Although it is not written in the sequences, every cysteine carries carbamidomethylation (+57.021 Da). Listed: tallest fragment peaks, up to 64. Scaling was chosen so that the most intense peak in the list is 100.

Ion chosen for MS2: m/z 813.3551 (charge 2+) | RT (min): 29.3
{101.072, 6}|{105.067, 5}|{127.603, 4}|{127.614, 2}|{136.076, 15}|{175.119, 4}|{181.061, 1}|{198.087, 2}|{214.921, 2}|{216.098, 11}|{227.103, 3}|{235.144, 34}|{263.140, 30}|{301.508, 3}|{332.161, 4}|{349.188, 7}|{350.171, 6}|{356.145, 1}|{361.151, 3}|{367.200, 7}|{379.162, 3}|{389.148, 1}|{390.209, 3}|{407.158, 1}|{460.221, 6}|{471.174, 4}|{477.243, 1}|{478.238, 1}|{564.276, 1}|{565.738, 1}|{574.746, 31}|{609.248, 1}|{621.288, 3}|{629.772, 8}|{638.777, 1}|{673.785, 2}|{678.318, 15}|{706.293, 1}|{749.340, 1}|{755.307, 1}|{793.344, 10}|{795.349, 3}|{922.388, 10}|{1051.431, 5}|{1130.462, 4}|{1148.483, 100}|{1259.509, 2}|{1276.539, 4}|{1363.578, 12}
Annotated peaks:
y11+: 1148.48
a2+: 235.14
y11++: 574.75
b2+: 263.14
imm(Y): 136.08
y7+: 678.32
y13+: 1363.58
int(SQ): 216.10
y9+: 922.39
y8+: 793.34
y12-H2O++: 629.77
imm(Q): 101.07
b3+: 350.17
b4-H2O+: 460.22
y10+: 1051.43
y11-H2O+: 1130.46
y1+: 175.12
y12+: 1276.54
b3-H2O+: 332.16
int(PEED): 471.17
int(YSQ): 379.16
int(PE): 227.10
y3+: 390.21
int(YSQ-H2O): 361.15
y13-NH3++: 673.79
int(SQ-H2O): 198.09
y12-NH3+: 1259.51
y4+: 477.24
y11-H2O++: 565.74
int(PEE): 356.15
y12++: 638.78
y5+: 564.28
y14-NH3++: 755.31
ID: VYSQPEEDGGSSSQR (99%)
Formula: C65H100N20O29 | Calculated monoisotopic mass: 1624.6965 Da | Bonds covered: 11 of 14 | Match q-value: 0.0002 | Protein: RRP12-like protein (RRP12, Q5ZKD5) | Position in protein: 699-713 | Taxon: Gallus gallus

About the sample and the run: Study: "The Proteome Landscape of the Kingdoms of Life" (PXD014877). Conditions of this sample: organism: Gallus gallus; fraction: high-pH fraction 7. Proteins were digested with trypsin. The fragmentation method was HCD, and the measurements were made on Q Exactive.